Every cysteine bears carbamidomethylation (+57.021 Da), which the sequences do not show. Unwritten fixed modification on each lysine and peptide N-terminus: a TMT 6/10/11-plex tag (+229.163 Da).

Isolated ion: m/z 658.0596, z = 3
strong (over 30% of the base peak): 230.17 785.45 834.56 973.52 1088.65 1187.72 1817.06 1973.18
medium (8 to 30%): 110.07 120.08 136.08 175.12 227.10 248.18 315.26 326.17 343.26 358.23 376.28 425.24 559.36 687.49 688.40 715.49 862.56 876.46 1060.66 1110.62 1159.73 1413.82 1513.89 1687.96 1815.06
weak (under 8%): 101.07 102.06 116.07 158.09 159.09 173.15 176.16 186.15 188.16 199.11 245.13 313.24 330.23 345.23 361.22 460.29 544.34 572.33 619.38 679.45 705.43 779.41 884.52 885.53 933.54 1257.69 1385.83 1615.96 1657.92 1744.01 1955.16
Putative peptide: QKFPEVPEVVVSR
Probability: 99%
Chemical formula: C85[13C]8H152N20[15N]2O24; Theoretical neutral mass: 1971.1559 Da; Mass error: +0.5 ppm; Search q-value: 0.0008; Protein match: TGF-beta-activated kinase 1 and MAP3K7-binding protein 2 (TAB2, Q9NYJ8); Organism: Homo sapiens; Observed mass: 1971.157 Da; Residues the ladder does not order: P4-E5, V11-S12
Labelled peaks: Imm-Q = 101.07, Imm-E = 102.06, Imm-F = 120.08, y1-NH3 = 158.09, y1 = 175.12, tag ion = 230.17, y2-NH3 = 245.13, PEV internal = 326.17, a1 = 330.23, b1 = 358.23, y3 = 361.22, VPEV internal = 425.24, y4 = 460.29, y5 = 559.36, a2 = 687.49, y6 = 688.40, b2 = 715.49, y7 = 785.45, a3 = 834.56, b3 = 862.56, y8 = 884.52, a5 = 1060.66, b5 = 1088.65, y10 = 1110.62, a6 = 1159.73, b6 = 1187.72, y11 = 1257.69, a8 = 1385.83, b8 = 1413.82

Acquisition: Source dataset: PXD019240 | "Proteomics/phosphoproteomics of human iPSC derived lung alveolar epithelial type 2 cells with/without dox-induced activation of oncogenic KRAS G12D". The sample derives from Homo sapiens. Sample conditions: strain: iPSC line with NKX2-1 GFP and SFTPC tdTomato reporters; material: iPSC-derived alveolar epithelial type 2 cells; genotype: doxycycline-inducible KRAS G12D in AAVS1; extract: whole proteome; tmt mix: doxycycline vs vehicle. The proteins were cleaved with trypsin. These spectra were measured on Q Exactive HF-X. Where isotope peaks gave a fragment's charge, it was converted to its singly charged m/z.